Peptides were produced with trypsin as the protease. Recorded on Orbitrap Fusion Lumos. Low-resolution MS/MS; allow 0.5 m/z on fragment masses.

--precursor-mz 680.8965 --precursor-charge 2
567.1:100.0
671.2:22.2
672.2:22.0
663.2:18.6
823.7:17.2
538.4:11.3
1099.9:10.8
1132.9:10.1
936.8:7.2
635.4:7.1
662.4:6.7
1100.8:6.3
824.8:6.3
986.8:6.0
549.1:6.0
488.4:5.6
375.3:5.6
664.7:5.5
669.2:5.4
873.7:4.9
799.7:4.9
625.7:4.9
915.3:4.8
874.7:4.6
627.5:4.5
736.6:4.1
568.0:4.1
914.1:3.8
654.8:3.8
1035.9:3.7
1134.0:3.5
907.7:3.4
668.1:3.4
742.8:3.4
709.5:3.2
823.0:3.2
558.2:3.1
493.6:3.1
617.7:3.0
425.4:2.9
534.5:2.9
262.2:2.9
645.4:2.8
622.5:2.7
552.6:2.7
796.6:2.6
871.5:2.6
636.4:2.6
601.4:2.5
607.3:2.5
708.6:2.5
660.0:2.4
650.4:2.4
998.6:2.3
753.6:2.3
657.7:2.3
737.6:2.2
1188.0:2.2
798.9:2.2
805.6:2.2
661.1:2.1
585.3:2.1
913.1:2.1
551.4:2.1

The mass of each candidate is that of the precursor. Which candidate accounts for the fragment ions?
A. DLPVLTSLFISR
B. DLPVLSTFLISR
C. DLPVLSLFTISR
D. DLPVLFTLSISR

DLPVLSTFLISR, choice B.

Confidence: confident
Fragment ions: {"262.2": "y2", "375.3": "y3", "425.4": "b4", "488.4": "y4", "538.4": "b5", "567.1": "y10^2+", "625.7": "b6", "708.6": "b7-H2O", "736.6": "y6", "737.6": "y6 isotope", "805.6": "y7-H2O", "823.7": "y7", "824.8": "y7 isotope", "873.7": "b8", "936.8": "y8", "986.8": "b9", "1035.9": "y9", "1099.9": "b10", "1100.8": "b10 isotope", "1132.9": "y10", "1134.0": "y10 isotope"}